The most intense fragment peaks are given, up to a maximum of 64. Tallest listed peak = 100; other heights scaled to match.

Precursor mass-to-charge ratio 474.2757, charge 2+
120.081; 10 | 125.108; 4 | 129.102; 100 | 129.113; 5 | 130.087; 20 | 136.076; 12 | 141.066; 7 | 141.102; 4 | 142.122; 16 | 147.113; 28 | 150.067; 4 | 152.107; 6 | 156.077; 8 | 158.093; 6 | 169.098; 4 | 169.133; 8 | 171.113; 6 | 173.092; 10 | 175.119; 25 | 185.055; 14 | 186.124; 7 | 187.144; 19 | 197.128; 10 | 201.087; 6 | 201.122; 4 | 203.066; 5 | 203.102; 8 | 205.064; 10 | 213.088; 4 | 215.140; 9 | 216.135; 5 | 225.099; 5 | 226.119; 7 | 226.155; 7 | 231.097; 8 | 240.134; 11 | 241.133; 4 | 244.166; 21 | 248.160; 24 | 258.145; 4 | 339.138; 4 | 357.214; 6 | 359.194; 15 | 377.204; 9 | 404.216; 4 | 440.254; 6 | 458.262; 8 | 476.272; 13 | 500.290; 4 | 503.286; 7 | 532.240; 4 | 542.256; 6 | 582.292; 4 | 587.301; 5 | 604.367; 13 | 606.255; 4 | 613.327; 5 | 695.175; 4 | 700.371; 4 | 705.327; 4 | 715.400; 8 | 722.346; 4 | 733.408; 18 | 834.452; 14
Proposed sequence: LTEKVETK (near certain, 99%)
Molecular formula: C41H74N10O15 | Theoretical neutral mass: 946.5335 Da | Matched intensity: 49% | Cleavages seen: 7 of 7 | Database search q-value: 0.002 | Neutral mass: 946.537 Da
Explained peaks: y1 (147.113) | y2 (248.160) | y3 (377.204) | y4 (476.272) | y5 (604.367) | y6 (733.408) | y7 (834.452) | b2 (215.140) | y1-H2O (129.102) | y1-NH3 (130.087) | y3-H2O (359.194) | y4-H2O (458.262) | y6-H2O (715.400) | b2-H2O (197.128) | a2 (187.144) | internal-EKV (357.214)

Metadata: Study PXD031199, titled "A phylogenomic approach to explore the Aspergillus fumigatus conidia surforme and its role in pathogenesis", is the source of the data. Sample conditions: material: conidial surface peptides (trypsin shaving); medium: potato dextrose agar. Digested with trypsin. Spectra from Q Exactive HF.